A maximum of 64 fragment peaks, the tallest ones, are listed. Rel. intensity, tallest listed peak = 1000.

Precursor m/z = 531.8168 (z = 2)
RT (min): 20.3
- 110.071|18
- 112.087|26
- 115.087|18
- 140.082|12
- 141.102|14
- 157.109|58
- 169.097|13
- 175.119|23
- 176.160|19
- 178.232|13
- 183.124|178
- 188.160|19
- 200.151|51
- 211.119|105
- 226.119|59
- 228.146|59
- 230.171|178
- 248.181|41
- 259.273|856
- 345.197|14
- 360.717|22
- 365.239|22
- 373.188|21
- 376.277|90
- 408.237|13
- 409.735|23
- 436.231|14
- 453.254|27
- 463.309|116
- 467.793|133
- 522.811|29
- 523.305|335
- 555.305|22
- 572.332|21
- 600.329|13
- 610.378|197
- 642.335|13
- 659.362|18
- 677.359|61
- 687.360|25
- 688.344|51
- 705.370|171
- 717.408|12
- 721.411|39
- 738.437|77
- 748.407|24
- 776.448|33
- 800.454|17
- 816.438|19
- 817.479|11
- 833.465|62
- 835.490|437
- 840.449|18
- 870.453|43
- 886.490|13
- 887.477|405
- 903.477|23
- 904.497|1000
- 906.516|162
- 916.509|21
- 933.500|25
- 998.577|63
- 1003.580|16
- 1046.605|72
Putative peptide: RAPQFSK(tmt)
Confidence in the match: 99%
Calculated mass: 1061.6185 Da; Precursor error: +0.5 ppm; Share of listed intensity explained: 33%; Taxon: Bacillus subtilis; Observed mass: 1061.619 Da; Order not fixed by the main ion series: R1-A2
Identified fragments: 112.09 = immonium R-NH3, 200.15 = a2, 211.12 = b2-NH3, 228.15 = b2, 230.17 = tag ion, 360.72 = y4-H2O++, 373.19 = internal PQF, 376.28 = y1, 409.74 = y5-NH3++, 436.23 = b4-NH3, 453.25 = b4, 463.31 = y2, 522.81 = p-H2O++, 523.31 = p-NH3++, 572.33 = a5, 600.33 = b5, 610.38 = y3, 659.36 = a6, 687.36 = b6, 721.41 = y4-NH3, 738.44 = y4, 817.48 = y5-H2O, 835.49 = y5

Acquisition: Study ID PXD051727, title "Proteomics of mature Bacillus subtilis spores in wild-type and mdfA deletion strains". Sampled organism(s): Bacillus subtilis PY79. Recorded for this sample: strain: PY79; material: mature spores; extract: high pH reversed-phase peptide fraction; fraction: 4. Protease for the digest: trypsin. Note that the instrument was Orbitrap Fusion.